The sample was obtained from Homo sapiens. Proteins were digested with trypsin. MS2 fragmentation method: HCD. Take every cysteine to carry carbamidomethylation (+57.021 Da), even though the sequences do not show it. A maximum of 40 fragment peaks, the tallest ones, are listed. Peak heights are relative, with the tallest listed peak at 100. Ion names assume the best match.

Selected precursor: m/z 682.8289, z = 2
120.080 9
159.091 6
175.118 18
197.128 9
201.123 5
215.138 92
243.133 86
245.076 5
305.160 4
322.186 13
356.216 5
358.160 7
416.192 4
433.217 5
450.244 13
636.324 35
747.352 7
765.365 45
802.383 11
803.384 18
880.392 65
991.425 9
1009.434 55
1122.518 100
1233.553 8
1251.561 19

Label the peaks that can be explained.
175.118 = y1; 322.186 = y2; 450.244 = y3; 636.324 = y4; 765.365 = y5; 880.392 = y6; 1009.434 = y7; 1122.518 = y8; 1251.561 = y9; 243.133 = b2; 356.216 = b3; 305.160 = y2-NH3; 433.217 = y3-NH3; 747.352 = y5-H2O; 991.425 = y7-H2O; 1233.553 = y9-H2O; 215.138 = a2; 245.076 = int. ED; 358.160 = int. LED; 120.080 = immonium F; 159.091 = immonium W

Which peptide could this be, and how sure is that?
LELEDEWQFR, very strong, 99%

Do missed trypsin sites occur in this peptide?
It has none.

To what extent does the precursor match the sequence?
By calculation the m/z is 682.8277, which means an error of +1.8 ppm.

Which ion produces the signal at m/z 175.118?
m/z 175.118 corresponds to y1, i.e. the last residue (R), charge 1+.